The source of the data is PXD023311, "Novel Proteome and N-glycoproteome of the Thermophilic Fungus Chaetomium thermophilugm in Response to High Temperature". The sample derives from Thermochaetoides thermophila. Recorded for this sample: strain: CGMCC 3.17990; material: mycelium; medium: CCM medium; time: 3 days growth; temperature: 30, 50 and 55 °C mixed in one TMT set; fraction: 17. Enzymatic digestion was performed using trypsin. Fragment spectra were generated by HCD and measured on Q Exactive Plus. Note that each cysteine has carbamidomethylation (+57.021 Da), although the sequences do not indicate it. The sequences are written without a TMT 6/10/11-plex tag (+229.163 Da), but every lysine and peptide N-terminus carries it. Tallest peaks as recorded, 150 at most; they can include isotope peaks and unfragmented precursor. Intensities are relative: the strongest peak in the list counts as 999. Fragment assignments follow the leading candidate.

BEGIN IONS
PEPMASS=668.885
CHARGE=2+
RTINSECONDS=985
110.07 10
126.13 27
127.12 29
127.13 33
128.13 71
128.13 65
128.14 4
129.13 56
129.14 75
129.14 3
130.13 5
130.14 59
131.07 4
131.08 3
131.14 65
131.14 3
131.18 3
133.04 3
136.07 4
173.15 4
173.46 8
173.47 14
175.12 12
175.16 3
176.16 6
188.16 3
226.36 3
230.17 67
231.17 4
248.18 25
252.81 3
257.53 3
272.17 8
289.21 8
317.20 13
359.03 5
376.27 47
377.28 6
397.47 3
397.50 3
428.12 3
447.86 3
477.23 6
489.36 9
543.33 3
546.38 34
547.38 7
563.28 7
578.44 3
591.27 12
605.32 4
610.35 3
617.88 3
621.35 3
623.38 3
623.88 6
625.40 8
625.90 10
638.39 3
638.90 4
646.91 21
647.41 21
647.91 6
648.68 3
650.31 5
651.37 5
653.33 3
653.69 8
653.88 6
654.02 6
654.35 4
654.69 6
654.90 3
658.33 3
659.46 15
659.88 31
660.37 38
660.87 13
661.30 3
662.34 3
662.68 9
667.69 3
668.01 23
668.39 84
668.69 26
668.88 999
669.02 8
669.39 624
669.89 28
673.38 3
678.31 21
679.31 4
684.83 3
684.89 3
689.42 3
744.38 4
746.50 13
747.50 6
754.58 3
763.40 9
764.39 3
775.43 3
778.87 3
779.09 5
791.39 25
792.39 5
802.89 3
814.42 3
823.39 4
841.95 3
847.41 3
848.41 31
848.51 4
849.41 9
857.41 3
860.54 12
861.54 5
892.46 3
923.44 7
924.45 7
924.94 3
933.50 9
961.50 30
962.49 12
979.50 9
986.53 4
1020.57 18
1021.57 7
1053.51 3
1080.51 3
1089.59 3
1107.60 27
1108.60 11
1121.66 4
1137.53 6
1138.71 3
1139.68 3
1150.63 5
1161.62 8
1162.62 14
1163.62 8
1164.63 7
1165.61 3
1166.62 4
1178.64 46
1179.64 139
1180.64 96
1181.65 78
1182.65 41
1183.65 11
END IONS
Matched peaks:
y1+ +K: 376.27
y2+ +I: 489.36
y3+ +G: 546.38
y4+ +L: 659.46
y5+ +S: 746.50
y6+ +N: 860.54
y7+ +C: 1020.57
b1+ +S: 317.20
b2+ +C: 477.23
b3+ +N: 591.27
b4+ +S: 678.31
b5+ +L: 791.39
b6+ +G: 848.41
b7+ +I: 961.50
a1+: 289.21
a3+: 563.28
a4+: 650.31
a5+: 763.40
a7+: 933.50
p-H2O++: 659.88
p-NH3++: 660.37
p++: 668.88
imm(C(cam)): 133.04
cleaved tag: 230.17
reporter ion: 126.13
reporter ion: 127.12
reporter ion: 127.13
reporter ion: 128.13
reporter ion: 128.13
reporter ion: 128.14
reporter ion: 129.13
reporter ion: 129.14
reporter ion: 129.14
reporter ion: 130.13
reporter ion: 130.14
reporter ion: 131.14
reporter ion: 131.14
cleaved tag isotope: 231.17
y1+ isotope: 377.28
y3+ isotope: 547.38
p++ isotope: 669.39
p++ 2nd isotope: 669.89
b4+ isotope: 679.31
y5+ isotope: 747.50
a5+ isotope: 764.39
b5+ isotope: 792.39
b6+ isotope: 849.41
y6+ isotope: 861.54
b7+ isotope: 962.49
y7+ isotope: 1021.57
Proposed peptides: {"SCNSLGIK": "99%"}
Monoisotopic mass: 1335.7586 Da | Explained intensity: 72% | Protein: Cytochrome c oxidase subunit 2 (CTHT_m000310, G1DJA1) | Protein positions: 188-195 | Termini: one end was not made by the enzyme | Order not shown by the fragments: none